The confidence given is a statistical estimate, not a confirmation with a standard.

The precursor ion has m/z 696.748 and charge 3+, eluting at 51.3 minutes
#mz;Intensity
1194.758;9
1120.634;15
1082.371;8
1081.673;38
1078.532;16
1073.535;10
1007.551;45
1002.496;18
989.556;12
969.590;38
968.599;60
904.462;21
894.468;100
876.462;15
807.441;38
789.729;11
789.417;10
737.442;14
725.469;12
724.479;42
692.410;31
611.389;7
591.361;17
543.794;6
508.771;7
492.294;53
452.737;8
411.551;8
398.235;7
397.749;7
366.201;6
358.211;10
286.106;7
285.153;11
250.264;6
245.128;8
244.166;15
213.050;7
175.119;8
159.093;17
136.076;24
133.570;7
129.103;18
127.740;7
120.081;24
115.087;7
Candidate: KVVLGNLPFLLSDTVGFIR (high)
PTMs: none | Formula: C99H162N24O25 | Monoisotopic mass: 2087.2143 Da | Share of listed intensity explained: 63% | Cleavages seen: 10 of 18 | From protein: GTPase HflX (hflX, F0R9R2) | Residues: 240-258 | Protein's organism: Cellulophaga lytica | Neutral mass: 2087.222 Da
Identified fragments:
y8: 894.468
b9: 968.599
y4: 492.294
y9: 1007.551
b7: 724.479
b10: 1081.673
y7: 807.441
y6: 692.410
F immonium: 120.081
y5: 591.361
y10: 1120.634
y8-H2O: 876.462
y9-H2O: 989.556
internal-LPF: 358.211
y7-H2O: 789.417
b11: 1194.758
y1: 175.119
internal-PF: 245.128
b6: 611.389

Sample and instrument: The study's record names Cellulophaga lytica and Pseudosulfitobacter pseudonitzschiae. Conditions of this sample: material: cells from agar colonies; medium: RMAR agar (1.2% agar). Peptides were generated by digestion with trypsin. MS2 spectra: HCD, acquired on Orbitrap Exploris 480.